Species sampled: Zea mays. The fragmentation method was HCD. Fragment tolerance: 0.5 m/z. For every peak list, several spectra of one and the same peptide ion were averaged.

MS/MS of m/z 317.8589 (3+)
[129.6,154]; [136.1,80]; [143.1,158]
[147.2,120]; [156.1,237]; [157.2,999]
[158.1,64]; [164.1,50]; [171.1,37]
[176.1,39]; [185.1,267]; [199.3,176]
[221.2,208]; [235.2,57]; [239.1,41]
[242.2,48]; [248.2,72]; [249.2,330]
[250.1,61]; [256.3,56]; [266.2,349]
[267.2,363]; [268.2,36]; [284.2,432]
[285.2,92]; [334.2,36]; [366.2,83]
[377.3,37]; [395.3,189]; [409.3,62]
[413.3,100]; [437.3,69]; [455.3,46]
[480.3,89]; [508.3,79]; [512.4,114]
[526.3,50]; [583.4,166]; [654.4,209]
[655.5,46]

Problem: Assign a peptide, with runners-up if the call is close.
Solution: ALIAAVEHK
Reliability: secure

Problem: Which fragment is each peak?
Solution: 147.2 y1; 157.2 a2; 185.1 b2 or b4^2; 266.2 y2-H2O; 284.2 y2; 395.3 y3-H2O; 413.3 y3; 512.4 y4; 583.4 y5; 654.4 y6; 655.5 y6 13C

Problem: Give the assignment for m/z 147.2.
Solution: Ion y1 is the peak at m/z 147.2: the last residue (K), charge 1+.

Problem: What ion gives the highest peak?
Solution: The peak at m/z 157.2 is the ion a2, which here means the first 2 residues (AL), charge 1+, minus CO.

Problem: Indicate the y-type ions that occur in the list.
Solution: y1, y2, y3, y4, y5 and y6.